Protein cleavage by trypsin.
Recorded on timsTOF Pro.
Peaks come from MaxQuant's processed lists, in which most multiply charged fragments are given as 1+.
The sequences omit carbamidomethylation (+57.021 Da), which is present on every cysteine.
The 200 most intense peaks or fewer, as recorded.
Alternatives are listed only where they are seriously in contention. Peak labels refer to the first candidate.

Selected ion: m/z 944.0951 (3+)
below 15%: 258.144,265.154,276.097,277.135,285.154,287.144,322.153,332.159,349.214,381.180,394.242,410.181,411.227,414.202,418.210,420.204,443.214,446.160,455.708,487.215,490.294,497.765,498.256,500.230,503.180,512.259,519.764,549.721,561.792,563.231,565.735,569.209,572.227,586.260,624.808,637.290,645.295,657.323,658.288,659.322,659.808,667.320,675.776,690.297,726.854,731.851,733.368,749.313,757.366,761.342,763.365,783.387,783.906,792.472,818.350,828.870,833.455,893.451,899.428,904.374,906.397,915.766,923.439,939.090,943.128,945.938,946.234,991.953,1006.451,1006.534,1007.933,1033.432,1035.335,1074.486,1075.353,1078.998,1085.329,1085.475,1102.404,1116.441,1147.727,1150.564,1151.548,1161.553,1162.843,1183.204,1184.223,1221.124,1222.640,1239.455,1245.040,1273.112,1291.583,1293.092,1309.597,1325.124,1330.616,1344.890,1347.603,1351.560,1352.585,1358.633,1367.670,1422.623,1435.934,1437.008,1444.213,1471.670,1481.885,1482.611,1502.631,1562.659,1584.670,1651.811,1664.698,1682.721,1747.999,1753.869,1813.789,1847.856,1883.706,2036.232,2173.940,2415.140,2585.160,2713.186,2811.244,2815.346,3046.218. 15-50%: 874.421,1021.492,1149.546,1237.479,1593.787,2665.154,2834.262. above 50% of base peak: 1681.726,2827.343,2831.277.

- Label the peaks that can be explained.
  [(332.159, "int. PSF"), (381.180, "b(6)++"), (487.215, "y(4)"), (657.323, "y(6)"), (667.320, "b(11)++"), (675.776, "y(12)++"), (690.297, "b(5)"), (731.851, "b(12)-H2O++"), (749.313, "y(13)++"), (761.342, "b(6)"), (874.421, "b(7)"), (899.428, "b(15)++"), (904.374, "y(8)"), (1021.492, "b(8)"), (1033.432, "y(9)"), (1149.546, "b(9)"), (1237.479, "y(11)"), (1347.603, "b(23)-NH3++"), (1584.670, "y(14)"), (1593.787, "b(13)"), (1681.726, "y(15)"), (1682.721, "y(15) iso1"), (2173.940, "b(18)"), (2665.154, "y(23)-H2O")]

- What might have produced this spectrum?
  FRCPEALFQPSFLGM[Oxidation]ESCGIHETT
Match probability: 99%